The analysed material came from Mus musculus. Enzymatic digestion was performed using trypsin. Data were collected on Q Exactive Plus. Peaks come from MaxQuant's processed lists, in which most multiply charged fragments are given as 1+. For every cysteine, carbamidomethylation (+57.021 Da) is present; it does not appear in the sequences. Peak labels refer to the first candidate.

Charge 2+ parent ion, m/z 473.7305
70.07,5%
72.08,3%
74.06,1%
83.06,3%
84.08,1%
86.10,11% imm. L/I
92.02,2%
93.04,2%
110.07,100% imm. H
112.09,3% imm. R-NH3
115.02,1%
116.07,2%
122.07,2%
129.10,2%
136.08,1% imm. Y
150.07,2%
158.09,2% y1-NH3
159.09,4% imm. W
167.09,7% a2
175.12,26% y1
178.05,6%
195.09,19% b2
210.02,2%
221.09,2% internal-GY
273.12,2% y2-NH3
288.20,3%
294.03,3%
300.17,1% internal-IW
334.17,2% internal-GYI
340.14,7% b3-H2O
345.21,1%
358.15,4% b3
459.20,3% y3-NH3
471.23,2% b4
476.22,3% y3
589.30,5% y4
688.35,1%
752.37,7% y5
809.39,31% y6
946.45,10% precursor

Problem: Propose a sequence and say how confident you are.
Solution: HGYIWDR (very high, 99%)

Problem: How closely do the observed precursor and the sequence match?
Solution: Calculated m/z 473.7301 implies an error of +0.8 ppm.

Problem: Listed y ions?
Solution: y1, y3, y4, y5 and y6.

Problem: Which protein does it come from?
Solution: F-box/WD repeat-containing protein 5 (Fbxw5, Q9QXW2), residues 495 to 501.

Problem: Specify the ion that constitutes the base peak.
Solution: m/z 110.07 is identified as imm. H, representing the immonium ion of histidine.